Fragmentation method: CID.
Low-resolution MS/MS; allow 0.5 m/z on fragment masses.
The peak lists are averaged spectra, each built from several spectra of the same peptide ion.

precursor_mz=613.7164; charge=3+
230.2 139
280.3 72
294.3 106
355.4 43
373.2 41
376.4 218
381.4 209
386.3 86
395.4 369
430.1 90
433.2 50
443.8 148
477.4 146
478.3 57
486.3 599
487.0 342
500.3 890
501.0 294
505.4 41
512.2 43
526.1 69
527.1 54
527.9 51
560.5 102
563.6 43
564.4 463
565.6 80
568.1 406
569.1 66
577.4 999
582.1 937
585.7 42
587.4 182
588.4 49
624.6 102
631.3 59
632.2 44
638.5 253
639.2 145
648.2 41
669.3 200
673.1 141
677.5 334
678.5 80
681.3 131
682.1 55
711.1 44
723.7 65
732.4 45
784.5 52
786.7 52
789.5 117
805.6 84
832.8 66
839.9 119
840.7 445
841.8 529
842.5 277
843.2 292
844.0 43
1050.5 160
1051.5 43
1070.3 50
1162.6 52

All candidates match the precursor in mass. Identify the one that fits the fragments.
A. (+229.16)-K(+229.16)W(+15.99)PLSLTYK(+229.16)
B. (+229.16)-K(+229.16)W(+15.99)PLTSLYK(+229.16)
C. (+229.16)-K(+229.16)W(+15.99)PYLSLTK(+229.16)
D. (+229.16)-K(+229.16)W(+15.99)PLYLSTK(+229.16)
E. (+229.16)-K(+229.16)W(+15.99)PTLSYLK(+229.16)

D

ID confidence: secure, 99%
Peak identities:
| m/z | ion |
|---|---|
| 376.4 | y1 |
| 564.4 | y3 |
| 677.5 | y4 |
| 840.7 | y5 |
| 1050.5 | y7 |
| 526.1 | y7^2 |
| 587.4 | b1 |
| 294.3 | b1^2 |
| 789.5 | b2 |
| 395.4 | b2^2 |
| 443.8 | b3^2 |
| 500.3 | b4^2 |
| 1162.6 | b5 |
| 582.1 | b5^2 |
| 638.5 | b6^2 |
| 732.4 | b8^2 |
| 673.1 | b7-H2O^2 |
| 477.4 | y2 or y6^2 |
| 588.4 | b1 iso1 |
| 678.5 | y4 iso1 |
| 1051.5 | y7 iso1 |